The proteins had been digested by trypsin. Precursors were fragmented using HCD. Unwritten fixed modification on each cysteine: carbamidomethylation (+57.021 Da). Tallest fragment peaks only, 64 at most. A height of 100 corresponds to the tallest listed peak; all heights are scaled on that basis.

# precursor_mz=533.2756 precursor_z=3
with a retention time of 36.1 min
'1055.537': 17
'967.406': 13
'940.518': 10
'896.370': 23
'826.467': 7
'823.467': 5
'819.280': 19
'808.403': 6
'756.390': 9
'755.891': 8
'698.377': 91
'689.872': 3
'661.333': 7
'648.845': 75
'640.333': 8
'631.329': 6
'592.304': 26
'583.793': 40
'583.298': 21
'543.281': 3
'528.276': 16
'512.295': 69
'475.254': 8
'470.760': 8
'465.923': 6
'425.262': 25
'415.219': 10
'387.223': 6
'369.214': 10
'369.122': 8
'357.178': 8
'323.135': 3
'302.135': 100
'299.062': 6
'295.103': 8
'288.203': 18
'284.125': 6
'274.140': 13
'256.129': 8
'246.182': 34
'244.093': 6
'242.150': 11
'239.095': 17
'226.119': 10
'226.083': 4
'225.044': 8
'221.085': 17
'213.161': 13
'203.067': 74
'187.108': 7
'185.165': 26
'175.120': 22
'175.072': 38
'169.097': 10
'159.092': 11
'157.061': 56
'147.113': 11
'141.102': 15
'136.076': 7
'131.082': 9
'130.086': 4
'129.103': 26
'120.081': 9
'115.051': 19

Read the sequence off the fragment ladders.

Precursor m/z 533.2756, charge 3+, neutral mass 1596.805 Da.

y ladder as read from the C-terminus, with water plus a proton (19.018) as the base:
y1 175.120: +156.102 = R
y2 288.203: +113.083 = L/I
y3 425.262: +137.059 = H
y4 512.295: +87.033 = S
y5 698.377: +186.082 = W
y6 826.467: +128.090 = K
y7 940.518: +114.051 = N
y8 1055.537: +115.019 = D
Between the last y ion and the whole peptide (MH+): 542.28 = a stretch that the mass alone does not identify

b series, N-terminal end first, starting from the mass of a proton (1.007):
b2 203.067: +202.060 = a gap, perhaps A + M, or D + S
b3 302.135: +99.068 = V
b4 415.219: +113.084 = L/I
b5 543.281: +128.062 = Q

Partial sequence: <gap 202.060>VLQDNKWSHLR. I and L are not distinguished.

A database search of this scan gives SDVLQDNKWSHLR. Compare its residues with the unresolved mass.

Gap 202.060 -> SD (202.059)
Whole peptide: calculated 1596.801 Da, measured 1596.805.

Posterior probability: 99%
Fragment ions: b(3) (302.135); y(5) (698.377); y(10)^2 (648.845); b(2) (203.067); y(4) (512.295); y(9)-17^2 (583.793); a(2) (175.072); internal VL-28 (185.165); y(9)^2 (592.304); y(3) (425.262); y(1) (175.120); y(9)-18^2 (583.298); y(2) (288.203); y(8) (1055.537); y(8)^2 (528.276); internal VL (213.161); a(3) (274.140); immonium W (159.092); internal LQ (242.150); b(4) (415.219); y(7) (940.518); y(12)^2 iso1 (756.390); y(7)^2 (470.760); y(10)-17^2 (640.333); internal LQD (357.178); y(12)^2 (755.891); y(6) (826.467); internal QD (244.093); b(3)-18 (284.125); y(11)^3 (465.923); a(4) (387.223); y(11)-17^2 (689.872); b(5) (543.281)